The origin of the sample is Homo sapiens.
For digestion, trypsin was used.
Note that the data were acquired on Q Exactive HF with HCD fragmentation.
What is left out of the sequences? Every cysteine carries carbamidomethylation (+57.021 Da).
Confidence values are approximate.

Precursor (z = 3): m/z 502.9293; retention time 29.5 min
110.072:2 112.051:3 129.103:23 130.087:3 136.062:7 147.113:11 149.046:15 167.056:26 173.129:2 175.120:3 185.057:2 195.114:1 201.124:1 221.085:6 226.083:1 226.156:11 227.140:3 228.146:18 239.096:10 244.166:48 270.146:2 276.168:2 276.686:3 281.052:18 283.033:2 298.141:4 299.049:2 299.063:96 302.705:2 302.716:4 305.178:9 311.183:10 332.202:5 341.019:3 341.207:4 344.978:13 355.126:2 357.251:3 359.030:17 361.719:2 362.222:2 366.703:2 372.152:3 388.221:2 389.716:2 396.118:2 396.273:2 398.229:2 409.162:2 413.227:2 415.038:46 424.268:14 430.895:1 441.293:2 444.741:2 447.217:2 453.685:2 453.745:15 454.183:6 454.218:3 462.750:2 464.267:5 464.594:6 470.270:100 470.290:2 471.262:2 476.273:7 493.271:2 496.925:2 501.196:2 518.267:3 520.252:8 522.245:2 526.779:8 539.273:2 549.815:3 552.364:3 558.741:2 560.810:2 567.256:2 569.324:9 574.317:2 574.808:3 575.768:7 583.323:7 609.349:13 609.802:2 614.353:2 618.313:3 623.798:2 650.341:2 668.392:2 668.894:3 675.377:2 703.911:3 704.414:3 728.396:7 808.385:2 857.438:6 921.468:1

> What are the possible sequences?
* RAT[Phospho]LKENEQIPK [99%]

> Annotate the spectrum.
parent-H3PO4³⁺ (470.27); y2 (244.17); y1-H2O (129.10); b2 (228.15); b4-H3PO4 (424.27); y2-H2O (226.16); y1 (147.11); b3-H3PO4 (311.18); b9-H3PO4²⁺ (526.78); b10-H3PO4²⁺ (583.32); y6 (728.40); b9²⁺ (575.77); y7 (857.44); b6-H3PO4²⁺ (341.21); b5-H3PO4²⁺ (276.69); y2-NH3 (227.14); b5-H3PO4 (552.36); y3 (357.25); y1-NH3 (130.09); y9²⁺ (549.82); internal NEQ (372.15); y8²⁺ (493.27); b4 (522.25); internal ENEQ (501.20); parent-H2O³⁺ (496.93); y5 (614.35); b5 (650.34); b9-NH3²⁺ (567.26); b7-H3PO4²⁺ (398.23); b7²⁺ (447.22); b3 (409.16); b8-H3PO4²⁺ (462.75); b10-NH3²⁺ (623.80)

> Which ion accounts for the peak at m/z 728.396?
Peak m/z 728.396 -> y6: the last 6 residues (NEQIPK), charge 1+.

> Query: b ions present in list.
b2, b3, b4, b5, b7 and b9.

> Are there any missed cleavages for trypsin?
The peptide has 2, after R1 and K5.

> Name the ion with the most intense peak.
At m/z 470.270: parent-H3PO4³⁺, corresponding to the whole peptide after loss of phosphoric acid.